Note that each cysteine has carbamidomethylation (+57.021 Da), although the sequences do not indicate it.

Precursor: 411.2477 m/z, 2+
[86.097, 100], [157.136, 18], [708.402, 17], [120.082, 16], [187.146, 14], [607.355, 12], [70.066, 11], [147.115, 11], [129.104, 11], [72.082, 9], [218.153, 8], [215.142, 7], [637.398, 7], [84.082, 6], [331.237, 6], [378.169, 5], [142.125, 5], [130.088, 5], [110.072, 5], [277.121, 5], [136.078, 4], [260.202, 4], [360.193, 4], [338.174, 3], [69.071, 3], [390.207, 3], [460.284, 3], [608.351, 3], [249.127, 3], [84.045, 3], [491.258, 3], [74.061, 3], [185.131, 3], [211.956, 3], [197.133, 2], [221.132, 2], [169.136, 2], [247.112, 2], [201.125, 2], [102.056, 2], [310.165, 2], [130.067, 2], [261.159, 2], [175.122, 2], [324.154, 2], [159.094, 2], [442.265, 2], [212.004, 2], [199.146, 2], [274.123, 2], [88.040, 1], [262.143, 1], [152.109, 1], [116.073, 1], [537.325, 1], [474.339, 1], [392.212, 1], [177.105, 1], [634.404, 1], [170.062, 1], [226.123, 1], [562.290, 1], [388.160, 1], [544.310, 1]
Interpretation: ITFEALK
Reliability: very likely
PTMs: none; Error: +13.9 ppm; Matched intensity: 71%; Bond coverage: 6 of 6; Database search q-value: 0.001; Residues the ladder does not order: none
Labelled peaks:
- immonium T, 74.061
- immonium E-H2O, 84.045
- immonium K-NH3, 84.082
- immonium L/I, 86.097
- immonium E, 102.056
- immonium F, 120.082
- y1-H2O, 129.104
- y1-NH3, 130.088
- y1, 147.115
- internal AL-CO, 157.136
- internal AL, 185.131
- a2, 187.146
- b2-H2O, 197.133
- b2, 215.142
- internal TF-CO, 221.132
- internal TF, 249.127
- y2, 260.202
- internal FE, 277.121
- y3, 331.237
- internal TFE, 378.169
- y4-H2O, 442.265
- y4, 460.284
- b4, 491.258
- b5, 562.290
- y5, 607.355
- y6, 708.402

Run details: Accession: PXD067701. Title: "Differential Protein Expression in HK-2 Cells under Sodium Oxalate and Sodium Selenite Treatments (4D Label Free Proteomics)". The sample material stems from Homo sapiens. Sample details: strain: HK-2; material: cells; treatment: sodium oxalate. Proteins were digested with trypsin. Recorded with HCD fragmentation (instrument: Q Exactive).